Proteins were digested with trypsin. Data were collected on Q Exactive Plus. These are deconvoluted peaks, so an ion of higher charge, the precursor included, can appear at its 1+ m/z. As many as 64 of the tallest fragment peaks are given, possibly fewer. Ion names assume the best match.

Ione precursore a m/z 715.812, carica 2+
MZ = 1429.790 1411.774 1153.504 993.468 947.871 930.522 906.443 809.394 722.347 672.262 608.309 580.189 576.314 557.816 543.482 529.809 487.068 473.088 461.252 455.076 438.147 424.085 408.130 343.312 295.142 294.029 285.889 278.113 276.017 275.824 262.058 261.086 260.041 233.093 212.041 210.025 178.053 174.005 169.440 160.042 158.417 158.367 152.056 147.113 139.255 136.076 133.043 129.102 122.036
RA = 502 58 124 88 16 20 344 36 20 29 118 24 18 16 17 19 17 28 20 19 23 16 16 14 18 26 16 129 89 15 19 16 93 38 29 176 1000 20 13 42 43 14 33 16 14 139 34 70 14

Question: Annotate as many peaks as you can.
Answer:
- 147.113: y1
- 461.252: y3
- 809.394: y6
- 906.443: y7
- 993.468: y8
- 1153.504: y9
- 278.113: b2
- 438.147: b3
- 129.102: y1-H2O
- 261.086: b2-NH3
- 133.043: C(cam) immonium
- 136.076: Y immonium

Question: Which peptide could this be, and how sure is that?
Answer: YNC(cam)SPSFNWQK
Confidence: firm, 99%

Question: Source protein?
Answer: Isocitrate lyase (aceA, P0A9G6), residues 316 to 326.

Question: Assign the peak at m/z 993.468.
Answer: m/z 993.468 = y8; the last 8 residues (SPSFNWQK), charge 1+.

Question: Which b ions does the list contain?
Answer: b2 and b3.